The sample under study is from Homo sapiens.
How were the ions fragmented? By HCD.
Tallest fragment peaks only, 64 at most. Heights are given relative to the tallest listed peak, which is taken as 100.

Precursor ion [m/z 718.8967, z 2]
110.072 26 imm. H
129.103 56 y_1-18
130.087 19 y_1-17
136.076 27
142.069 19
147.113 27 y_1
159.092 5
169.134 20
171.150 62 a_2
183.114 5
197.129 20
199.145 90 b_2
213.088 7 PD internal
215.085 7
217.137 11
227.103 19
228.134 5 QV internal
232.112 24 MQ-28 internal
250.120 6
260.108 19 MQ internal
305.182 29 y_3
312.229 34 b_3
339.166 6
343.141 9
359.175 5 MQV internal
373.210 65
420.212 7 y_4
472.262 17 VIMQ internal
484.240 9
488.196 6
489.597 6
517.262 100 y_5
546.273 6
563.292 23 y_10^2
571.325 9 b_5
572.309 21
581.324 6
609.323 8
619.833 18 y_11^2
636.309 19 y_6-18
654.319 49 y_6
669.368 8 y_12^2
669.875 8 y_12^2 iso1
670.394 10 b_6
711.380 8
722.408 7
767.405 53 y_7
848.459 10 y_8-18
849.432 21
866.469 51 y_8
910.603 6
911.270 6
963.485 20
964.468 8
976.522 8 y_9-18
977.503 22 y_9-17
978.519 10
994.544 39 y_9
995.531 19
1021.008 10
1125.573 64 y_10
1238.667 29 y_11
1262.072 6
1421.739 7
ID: VVIMQVIHPDGTK, near certain
PTMs: none | Molecular formula: C64H109N17O18S | Monoisotopic mass: 1435.7857 Da | Error: -4.8 ppm | Bond coverage: 11 of 12 | Protein: NAD-capped RNA hydrolase NUDT12 (NUDT12, Q9BQG2) | Residues: 324-336 | Neutral mass: 1435.779 Da | Order taken from the database: G11-T12